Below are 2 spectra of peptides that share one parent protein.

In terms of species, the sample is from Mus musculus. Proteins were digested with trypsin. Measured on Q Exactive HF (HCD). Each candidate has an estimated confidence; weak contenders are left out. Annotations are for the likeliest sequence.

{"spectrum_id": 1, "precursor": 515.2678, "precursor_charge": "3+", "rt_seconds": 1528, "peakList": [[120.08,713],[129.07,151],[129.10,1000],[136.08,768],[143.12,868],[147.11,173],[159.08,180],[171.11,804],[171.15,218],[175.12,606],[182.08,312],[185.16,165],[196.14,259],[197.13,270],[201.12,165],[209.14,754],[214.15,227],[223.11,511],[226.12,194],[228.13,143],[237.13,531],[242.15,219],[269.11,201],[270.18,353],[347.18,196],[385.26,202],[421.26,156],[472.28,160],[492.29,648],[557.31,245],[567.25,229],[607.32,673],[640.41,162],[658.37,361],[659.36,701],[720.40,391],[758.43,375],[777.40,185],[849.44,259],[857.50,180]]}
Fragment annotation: 120.08 is F immonium, 175.12 is y1, 209.14 is a2, 237.13 is b2, 347.18 is b3-H2O, 421.26 is y3, 492.29 is y4, 567.25 is b5, 607.32 is y5, 720.40 is y6, 849.44 is y7
Ranking:
1. HVQSDKEIDAFVR - near certain, 99%

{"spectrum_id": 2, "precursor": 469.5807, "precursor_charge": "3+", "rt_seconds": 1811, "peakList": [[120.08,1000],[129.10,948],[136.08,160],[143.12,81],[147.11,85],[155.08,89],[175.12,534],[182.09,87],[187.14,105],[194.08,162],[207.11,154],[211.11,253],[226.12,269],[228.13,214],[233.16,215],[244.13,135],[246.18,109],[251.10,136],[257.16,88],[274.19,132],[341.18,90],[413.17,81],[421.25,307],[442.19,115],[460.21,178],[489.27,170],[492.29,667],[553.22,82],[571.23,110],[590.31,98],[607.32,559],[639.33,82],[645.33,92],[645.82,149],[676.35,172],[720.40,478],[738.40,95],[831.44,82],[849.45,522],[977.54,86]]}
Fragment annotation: 120.08 is F immonium, 175.12 is y1, 211.11 is b2-NH3, 228.13 is b2, 244.13 is int. DK, 257.16 is y2-NH3, 274.19 is y2, 413.17 is b4-NH3, 421.25 is y3, 460.21 is int. SDKE, 489.27 is y8++, 492.29 is y4, 590.31 is y10++, 607.32 is y5, 645.33 is y11-H2O++, 645.82 is y11-NH3++, 720.40 is y6, 831.44 is y7-H2O, 849.45 is y7, 977.54 is y8
Ranking:
1. VQSDKEIDAFVR - near certain, 99%

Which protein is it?
Choline dehydrogenase, mitochondrial (Chdh, Q8BJ64).

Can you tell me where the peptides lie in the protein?
HVQSDKEIDAFVR (493-505), VQSDKEIDAFVR (494-505).

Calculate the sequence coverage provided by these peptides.
That is 13 of 596 residues, so 2%.